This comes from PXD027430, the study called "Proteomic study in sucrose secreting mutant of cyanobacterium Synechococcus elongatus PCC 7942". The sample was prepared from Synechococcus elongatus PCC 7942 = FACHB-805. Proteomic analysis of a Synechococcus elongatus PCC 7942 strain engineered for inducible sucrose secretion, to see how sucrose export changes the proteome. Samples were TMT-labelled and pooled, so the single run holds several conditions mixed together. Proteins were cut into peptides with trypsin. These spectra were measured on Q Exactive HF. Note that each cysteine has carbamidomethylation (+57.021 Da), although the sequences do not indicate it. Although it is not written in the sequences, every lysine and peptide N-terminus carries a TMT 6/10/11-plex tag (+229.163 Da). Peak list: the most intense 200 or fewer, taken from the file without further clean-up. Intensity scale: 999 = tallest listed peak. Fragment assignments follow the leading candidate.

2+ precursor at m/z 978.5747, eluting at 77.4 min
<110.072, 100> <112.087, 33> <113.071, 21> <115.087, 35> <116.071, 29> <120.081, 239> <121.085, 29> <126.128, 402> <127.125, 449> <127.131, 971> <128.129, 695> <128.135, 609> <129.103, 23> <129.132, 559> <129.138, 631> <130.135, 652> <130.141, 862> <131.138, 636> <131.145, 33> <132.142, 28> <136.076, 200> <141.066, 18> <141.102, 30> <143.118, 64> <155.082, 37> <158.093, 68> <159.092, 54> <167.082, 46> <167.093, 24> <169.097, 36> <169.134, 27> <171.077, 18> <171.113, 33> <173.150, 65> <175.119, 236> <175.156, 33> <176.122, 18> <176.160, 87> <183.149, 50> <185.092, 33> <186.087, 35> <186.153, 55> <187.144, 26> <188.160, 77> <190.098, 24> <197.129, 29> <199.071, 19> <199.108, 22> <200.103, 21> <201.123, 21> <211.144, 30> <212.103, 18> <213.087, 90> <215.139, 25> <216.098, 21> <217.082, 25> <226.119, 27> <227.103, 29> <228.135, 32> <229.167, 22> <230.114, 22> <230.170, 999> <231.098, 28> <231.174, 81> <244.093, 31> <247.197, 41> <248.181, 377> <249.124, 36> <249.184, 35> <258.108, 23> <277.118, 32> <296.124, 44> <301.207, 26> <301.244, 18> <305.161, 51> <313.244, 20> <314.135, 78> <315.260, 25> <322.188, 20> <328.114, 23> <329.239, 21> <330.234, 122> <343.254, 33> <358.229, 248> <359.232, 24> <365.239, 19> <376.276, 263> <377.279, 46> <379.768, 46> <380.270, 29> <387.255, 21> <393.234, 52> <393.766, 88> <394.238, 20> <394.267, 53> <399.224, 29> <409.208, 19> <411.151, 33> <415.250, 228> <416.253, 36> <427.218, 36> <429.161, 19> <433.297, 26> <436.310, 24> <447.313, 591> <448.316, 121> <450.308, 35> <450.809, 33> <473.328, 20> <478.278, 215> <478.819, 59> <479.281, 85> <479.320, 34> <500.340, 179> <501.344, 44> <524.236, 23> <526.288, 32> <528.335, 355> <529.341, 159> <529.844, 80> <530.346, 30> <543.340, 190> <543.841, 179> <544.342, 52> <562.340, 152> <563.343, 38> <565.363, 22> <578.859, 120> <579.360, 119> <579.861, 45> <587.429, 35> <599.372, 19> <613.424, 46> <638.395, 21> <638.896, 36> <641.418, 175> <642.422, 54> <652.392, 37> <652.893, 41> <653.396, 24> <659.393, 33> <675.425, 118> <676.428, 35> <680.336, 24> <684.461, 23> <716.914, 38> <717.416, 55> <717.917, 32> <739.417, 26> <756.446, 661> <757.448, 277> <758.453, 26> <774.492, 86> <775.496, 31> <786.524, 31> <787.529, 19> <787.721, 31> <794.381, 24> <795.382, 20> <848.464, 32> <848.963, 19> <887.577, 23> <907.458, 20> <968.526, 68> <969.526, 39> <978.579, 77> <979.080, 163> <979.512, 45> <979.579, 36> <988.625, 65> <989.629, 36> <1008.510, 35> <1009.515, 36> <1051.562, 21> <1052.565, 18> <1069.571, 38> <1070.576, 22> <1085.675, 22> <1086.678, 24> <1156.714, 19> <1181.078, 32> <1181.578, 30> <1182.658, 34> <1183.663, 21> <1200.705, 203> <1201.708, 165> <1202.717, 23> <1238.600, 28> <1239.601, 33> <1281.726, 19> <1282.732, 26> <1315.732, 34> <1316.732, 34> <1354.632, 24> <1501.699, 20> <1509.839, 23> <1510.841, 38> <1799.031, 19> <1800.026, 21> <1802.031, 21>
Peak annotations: 376.276 (y1); 447.313 (y2); 562.340 (y3); 675.425 (y4); 774.492 (y5); 887.577 (y6); 988.625 (y7); 1200.705 (y9); 1315.732 (y10); 358.229 (b1); 415.250 (b2); 528.335 (b3); 641.418 (b4); 756.446 (b5); 968.526 (b7); 1069.571 (b8); 1182.658 (b9); 1281.726 (b10); 1509.839 (b12); 739.417 (b5-NH3); 1051.562 (b8-H2O); 330.234 (a1); 387.255 (a2); 500.340 (a3); 613.424 (a4); 978.579 (precursor^2+); 296.124 (int. PDT-H2O); 314.135 (int. PDT); 328.114 (int. DPD); 399.224 (int. GLID); 427.218 (int. PDTI); 429.161 (int. DPDT); 526.288 (int. PDTIV); 230.170 (tag ion); 126.128 (reporter ion); 127.125 (reporter ion); 127.131 (reporter ion); 128.129 (reporter ion); 128.135 (reporter ion); 129.132 (reporter ion); 129.138 (reporter ion); 130.135 (reporter ion); 130.141 (reporter ion); 131.138 (reporter ion); 131.145 (reporter ion); 132.142 (reporter ion isotope); 231.174 (tag ion isotope); 359.232 (b1 isotope); 377.279 (y1 isotope); 416.253 (b2 isotope); 448.316 (y2 isotope); 501.344 (a3 isotope); 529.341 (b3 isotope); 530.346 (b3 2nd isotope); 563.343 (y3 isotope); 642.422 (b4 isotope); 676.428 (y4 isotope); 757.448 (b5 isotope); 758.453 (b5 2nd isotope); 775.496 (y5 isotope); 969.526 (b7 isotope); 979.080 (precursor^2+ isotope); 979.579 (precursor^2+ 2nd isotope); 989.629 (y7 isotope); 1052.565 (b8-H2O isotope); 1070.576 (b8 isotope); 1183.663 (b9 isotope); 1201.708 (y9 isotope); 1202.717 (y9 2nd isotope); 1282.732 (b10 isotope); 1316.732 (y10 isotope); 1510.841 (b12 isotope)
Candidate sequences: {"QGLIDPDTIVIDAK": 0.99}
Modifications: only the fixed ones | Molecular formula: C82[13C]8H152N18[15N]2O27 | Theoretical neutral mass: 1955.1345 Da | Error: +0.2 ppm | Share of listed intensity explained: 69% | Bond coverage: 12 of 13 | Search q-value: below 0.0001 | Order taken from the database: P6-D7